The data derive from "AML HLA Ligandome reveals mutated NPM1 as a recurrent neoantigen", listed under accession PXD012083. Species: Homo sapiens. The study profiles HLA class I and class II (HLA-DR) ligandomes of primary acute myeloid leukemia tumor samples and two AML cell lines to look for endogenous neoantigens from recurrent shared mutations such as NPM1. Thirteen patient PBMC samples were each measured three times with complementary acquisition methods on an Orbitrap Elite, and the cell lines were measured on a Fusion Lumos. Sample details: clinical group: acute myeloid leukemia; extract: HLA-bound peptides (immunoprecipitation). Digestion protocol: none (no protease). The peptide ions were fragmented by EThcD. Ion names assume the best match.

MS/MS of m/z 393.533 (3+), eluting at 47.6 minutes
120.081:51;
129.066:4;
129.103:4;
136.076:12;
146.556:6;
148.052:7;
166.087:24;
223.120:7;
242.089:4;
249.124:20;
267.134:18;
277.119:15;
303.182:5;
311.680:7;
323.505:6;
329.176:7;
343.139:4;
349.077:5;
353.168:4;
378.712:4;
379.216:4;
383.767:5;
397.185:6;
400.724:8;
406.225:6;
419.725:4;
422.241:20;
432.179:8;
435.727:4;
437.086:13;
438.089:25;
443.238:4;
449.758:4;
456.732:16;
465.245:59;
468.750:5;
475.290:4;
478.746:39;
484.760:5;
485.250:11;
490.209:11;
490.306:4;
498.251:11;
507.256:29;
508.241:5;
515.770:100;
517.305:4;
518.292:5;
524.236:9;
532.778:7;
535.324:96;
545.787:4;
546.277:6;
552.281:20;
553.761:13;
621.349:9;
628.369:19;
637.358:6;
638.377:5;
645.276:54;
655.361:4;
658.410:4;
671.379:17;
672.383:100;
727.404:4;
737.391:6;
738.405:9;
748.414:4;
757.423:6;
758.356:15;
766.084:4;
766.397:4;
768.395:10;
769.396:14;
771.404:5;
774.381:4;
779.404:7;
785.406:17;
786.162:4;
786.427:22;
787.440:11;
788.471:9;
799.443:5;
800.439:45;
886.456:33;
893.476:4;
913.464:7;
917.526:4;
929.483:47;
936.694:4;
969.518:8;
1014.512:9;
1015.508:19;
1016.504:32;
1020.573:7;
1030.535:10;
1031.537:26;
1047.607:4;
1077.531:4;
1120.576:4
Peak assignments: imm. F = 120.081, y1 = 166.087, a2 = 249.124, y2 = 267.134, b2 = 277.119, c6^2 = 400.724, c3 = 422.241, b7^2 = 456.732, c7^2 = 465.245, b8-H2O^2 = 498.251, b8^2 = 507.256, c8^2 = 515.770, y4 = 524.236, c4 = 535.324, z5 = 645.276, b5 = 655.361, c5-H = 671.379, c5 = 672.383, z6 = 758.356, y6 = 774.381, c6 = 800.439, z7 = 886.456, c7 = 929.483, z8+H = 1016.504, c8 = 1030.535
What it could be:
- FEKIHQETF	99%
Modified residues: none | Calculated mass: 1177.5768 Da | Intensity explained: 59% | Cleavages seen: 7 of 8 | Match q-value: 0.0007 | From protein: Splicing factor 3B subunit 3 (SF3B3, Q15393) | Protein positions: 99-107 | Neutral mass: 1177.577 Da